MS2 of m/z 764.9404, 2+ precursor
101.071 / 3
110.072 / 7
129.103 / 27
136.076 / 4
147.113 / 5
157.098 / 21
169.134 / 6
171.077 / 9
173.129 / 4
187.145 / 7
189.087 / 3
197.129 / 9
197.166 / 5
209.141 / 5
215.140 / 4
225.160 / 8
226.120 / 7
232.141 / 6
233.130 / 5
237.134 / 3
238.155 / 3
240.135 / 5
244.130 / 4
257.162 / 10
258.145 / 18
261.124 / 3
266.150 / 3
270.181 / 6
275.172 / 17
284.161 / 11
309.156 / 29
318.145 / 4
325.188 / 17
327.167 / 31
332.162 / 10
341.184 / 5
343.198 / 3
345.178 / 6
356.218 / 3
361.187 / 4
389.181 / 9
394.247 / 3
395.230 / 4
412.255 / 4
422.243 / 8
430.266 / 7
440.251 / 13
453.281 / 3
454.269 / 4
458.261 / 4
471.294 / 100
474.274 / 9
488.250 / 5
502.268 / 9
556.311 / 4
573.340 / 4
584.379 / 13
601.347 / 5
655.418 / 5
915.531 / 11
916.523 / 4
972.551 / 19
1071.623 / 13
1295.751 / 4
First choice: GVSTIVGPYALPVQK (very high)
PTMs: none
Elemental formula: C71H117N17O20
Matched intensity: 72%
Bond coverage: 11 of 14
Residues the ladder does not order: G1-V2, P8-Y9, P12-V13
Peak annotations:
imm Q	101.071
a2	129.103
imm Y	136.076
y1	147.113
b2	157.098
PV-CO internal	169.134
ST-H2O internal	171.077
TI-CO internal	187.145
ST internal	189.087
PV internal	197.129
TI internal	215.140
b3-H2O	226.120
PY-CO internal	233.130
b3	244.130
y2-H2O	257.162
y2-NH3	258.145
PY internal	261.124
IVG internal	270.181
y2	275.172
GPY internal	318.145
PVQ internal	325.188
b4-H2O	327.167
PYA internal	332.162
b4	345.178
GPYA internal	389.181
a5	430.266
b5-H2O	440.251
y4-H2O	453.281
y4-NH3	454.269
b5	458.261
y4	471.294
y5	584.379
y6	655.418
y8	915.531
y9	972.551
y10	1071.623

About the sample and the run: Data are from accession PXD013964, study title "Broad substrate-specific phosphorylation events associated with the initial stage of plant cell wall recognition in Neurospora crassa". organism=Neurospora crassa. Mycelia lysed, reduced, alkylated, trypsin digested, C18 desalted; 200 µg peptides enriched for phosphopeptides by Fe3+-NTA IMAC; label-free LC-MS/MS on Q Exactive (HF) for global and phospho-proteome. Conditions of this sample: strain: FGSC 2489; genotype: wild type; medium: Vogel's salts, pre-grown on 2% sucrose; treatment: D-xylose; dose: 2 mM; time: 2 minute. The protease here was trypsin.